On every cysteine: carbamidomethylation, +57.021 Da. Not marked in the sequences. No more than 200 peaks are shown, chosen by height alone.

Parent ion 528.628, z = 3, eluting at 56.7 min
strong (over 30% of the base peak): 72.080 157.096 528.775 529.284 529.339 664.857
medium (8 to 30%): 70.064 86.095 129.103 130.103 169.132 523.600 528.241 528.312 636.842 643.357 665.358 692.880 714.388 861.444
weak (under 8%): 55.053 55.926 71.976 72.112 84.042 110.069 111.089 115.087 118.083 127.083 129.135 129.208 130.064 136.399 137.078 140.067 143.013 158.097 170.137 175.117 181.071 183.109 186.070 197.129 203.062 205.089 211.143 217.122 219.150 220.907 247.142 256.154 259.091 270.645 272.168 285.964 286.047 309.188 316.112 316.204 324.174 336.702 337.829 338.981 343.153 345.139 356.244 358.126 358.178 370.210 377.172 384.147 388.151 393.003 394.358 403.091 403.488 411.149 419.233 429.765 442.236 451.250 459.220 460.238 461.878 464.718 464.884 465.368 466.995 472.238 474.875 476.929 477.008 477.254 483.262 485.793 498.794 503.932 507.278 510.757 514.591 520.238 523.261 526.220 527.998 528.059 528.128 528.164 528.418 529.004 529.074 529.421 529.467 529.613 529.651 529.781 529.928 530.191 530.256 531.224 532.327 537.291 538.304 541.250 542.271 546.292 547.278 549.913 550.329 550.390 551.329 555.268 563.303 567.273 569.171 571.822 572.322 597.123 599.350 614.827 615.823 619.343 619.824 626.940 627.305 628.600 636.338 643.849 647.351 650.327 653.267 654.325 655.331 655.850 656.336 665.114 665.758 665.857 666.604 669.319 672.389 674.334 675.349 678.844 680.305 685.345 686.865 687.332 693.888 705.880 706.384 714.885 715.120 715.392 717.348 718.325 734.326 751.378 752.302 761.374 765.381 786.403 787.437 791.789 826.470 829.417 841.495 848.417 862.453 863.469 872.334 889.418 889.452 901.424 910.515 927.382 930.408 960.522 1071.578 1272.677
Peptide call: GVVGEELGK[Carbamyl]PFRPR (prob. 80%); else none of these (prob. 20%)
Fragment assignments:
70.064  imm(P)
72.080  imm(V)
86.095  imm(L/I)
129.103  a2
157.096  b2
175.117  y1
272.168  y2
316.112  internal GEE
336.702  y5 2+
442.236  b5
498.794  y8-NH3 2+
563.303  y9-NH3 2+
571.822  y9 2+
572.322  y9 2+ isotope
636.338  y10 2+
655.850  y11-H2O 2+
656.336  y11-NH3 2+
664.857  y11 2+
665.358  y11 2+ isotope
665.857  y11 2+ 2nd isotope
672.389  y5
705.880  y12-NH3 2+
706.384  y12-NH3 2+ isotope
714.388  y12 2+
714.885  y12 2+ isotope
715.392  y12 2+ 2nd isotope
826.470  y6-NH3

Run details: organism=Haloferax mediterranei ATCC 33500. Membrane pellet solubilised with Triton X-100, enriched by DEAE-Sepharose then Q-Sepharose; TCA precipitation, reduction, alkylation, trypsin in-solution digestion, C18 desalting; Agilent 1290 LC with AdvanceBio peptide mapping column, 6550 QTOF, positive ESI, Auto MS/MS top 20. Sample details: strain: R-4 (ATCC 33500); material: membrane fraction (detergent micelles); genotype: wild type; treatment: anaerobic with 50 mM nitrate (denitrifying); time: 6 days anaerobic incubation; medium: 20% salt water with 0.5% yeast extract; extract: Triton X-100 solubilised membrane proteins; method: reversed-phase peptide LC, positive ESI QTOF, Auto MS/MS. Cleaved with trypsin. Precursors were fragmented using CID.